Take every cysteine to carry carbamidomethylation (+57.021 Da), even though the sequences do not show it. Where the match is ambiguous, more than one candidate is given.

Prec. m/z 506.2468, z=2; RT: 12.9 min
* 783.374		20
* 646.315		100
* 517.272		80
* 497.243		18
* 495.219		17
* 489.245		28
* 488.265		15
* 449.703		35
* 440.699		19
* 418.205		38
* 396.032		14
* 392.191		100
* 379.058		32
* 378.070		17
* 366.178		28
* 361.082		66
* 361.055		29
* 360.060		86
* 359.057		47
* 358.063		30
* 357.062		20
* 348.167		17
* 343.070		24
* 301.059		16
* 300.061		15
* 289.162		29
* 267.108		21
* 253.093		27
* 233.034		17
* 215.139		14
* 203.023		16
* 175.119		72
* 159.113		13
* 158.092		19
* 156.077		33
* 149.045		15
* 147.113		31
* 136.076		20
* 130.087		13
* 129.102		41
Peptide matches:
1. LDHEVEGGR, confident, 99%
Formula: C41H66N14O16
Calculated mass: 1010.4781 Da
Matched intensity: 50%
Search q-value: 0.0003
Precursor neutral mass: 1010.479 Da
Order taken from the database: none
Ion assignments:
* 646.32 = y6
* 392.19 = y7++
* 517.27 = y5
* 175.12 = y1
* 418.21 = y4
* 449.70 = y8++
* 289.16 = y3
* 366.18 = b3
* 253.09 = int(DH)
* 267.11 = int(HE)
* 783.37 = y7
* 440.70 = y8-H2O++
* 158.09 = y1-NH3
* 497.24 = precursor-H2O++
* 348.17 = b3-H2O
* 495.22 = b4

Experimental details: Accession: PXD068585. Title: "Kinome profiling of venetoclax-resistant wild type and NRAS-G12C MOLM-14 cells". The sample analysed here came from Homo sapiens. Recorded for this sample: strain: MOLM-14; material: cells; genotype: NRAS G12C; extract: multiplexed kinase inhibitor bead enrichment. Peptides were produced with trypsin as the protease. Measured on Q Exactive HF (HCD).